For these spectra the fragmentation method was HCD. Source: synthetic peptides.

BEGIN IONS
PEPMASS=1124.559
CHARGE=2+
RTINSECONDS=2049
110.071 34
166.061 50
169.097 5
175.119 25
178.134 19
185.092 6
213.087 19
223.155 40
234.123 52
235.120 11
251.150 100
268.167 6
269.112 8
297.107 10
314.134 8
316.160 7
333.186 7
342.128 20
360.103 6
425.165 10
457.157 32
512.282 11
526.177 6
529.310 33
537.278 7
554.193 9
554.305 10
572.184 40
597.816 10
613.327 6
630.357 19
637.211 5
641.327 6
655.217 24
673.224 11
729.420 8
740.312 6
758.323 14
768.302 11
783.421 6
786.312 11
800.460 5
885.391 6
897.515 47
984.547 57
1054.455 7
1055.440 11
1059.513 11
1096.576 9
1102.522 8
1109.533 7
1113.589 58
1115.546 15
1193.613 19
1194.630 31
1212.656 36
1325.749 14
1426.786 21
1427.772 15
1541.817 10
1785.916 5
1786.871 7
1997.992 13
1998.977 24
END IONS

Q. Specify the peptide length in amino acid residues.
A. Its length is 21 residues.

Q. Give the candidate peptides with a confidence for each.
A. {"LHPDEDDTLVESPAVTPVSAR": 0.99}

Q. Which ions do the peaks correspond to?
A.
m/z 110.071: Imm-H
m/z 169.097: internal PA
m/z 175.119: y1
m/z 185.092: internal SP
m/z 213.087: internal PD
m/z 223.155: a2
m/z 235.120: internal HP
m/z 251.150: b2
m/z 268.167: internal PAV
m/z 314.134: internal ESP
m/z 316.160: y3-NH3
m/z 333.186: y3
m/z 342.128: internal PDE
m/z 360.103: internal DED
m/z 457.157: internal PDED
m/z 512.282: y5-NH3
m/z 529.310: y5
m/z 572.184: internal PDEDD
m/z 613.327: y6-NH3
m/z 630.357: y6
m/z 729.420: y7
m/z 800.460: y8
m/z 897.515: y9
m/z 984.547: y10
m/z 1113.589: y11
m/z 1115.546: precursor-H2O(2+)
m/z 1212.656: y12
m/z 1325.749: y13
m/z 1426.786: y14
m/z 1541.817: y15

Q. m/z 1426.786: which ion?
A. m/z: 1426.786 | Ion: y14 | Description: the last 14 residues (TLVESPAVTPVSAR), charge 1+

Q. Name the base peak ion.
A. The ion b2 gives the peak at m/z 251.150; it corresponds to the first 2 residues (LH), charge 1+.